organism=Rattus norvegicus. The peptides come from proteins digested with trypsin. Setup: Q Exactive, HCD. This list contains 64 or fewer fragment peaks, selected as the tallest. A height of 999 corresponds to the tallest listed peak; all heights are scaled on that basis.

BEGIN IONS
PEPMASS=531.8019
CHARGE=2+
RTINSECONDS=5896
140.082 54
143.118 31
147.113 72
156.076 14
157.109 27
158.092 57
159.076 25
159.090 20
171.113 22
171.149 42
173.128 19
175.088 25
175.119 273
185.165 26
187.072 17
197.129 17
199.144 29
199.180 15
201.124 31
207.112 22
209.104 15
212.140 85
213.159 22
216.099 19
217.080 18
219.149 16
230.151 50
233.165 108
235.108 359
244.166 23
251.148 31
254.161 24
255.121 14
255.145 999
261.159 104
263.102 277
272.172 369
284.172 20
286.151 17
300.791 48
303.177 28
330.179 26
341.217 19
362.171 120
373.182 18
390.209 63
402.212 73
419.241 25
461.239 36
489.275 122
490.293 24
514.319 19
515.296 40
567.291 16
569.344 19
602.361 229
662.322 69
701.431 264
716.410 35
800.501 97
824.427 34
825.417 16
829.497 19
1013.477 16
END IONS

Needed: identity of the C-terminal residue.
Arginine (R).

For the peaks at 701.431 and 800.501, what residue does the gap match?
Difference 99.070, in line with valine (V) (residue mass 99.068).

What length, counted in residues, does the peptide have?
9 residues.

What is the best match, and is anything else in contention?
DFVVLVSQR 99%

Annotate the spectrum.
y1+	175.119
y2+	303.177
y3+	390.209
y4+	489.275
y5+	602.361
y6+	701.431
y7+	800.501
b2+	263.102
b3+	362.171
b4+	461.239
y1-H2O+	157.109
y1-NH3+	158.092
y2-NH3+	286.151
y3-NH3+	373.182
a2+	235.108
VV-CO internal	171.149
VL-CO internal	185.165
VV internal	199.144
VL internal	213.159
SQ internal	216.099

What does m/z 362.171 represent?
m/z 362.171 is assigned as b3+, that is, the first 3 residues (DFV), charge 1+.

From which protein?
Acetyl-coenzyme A thioesterase (Acot12, Q99NB7), residues 451 to 459.

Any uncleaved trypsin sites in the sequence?
Zero.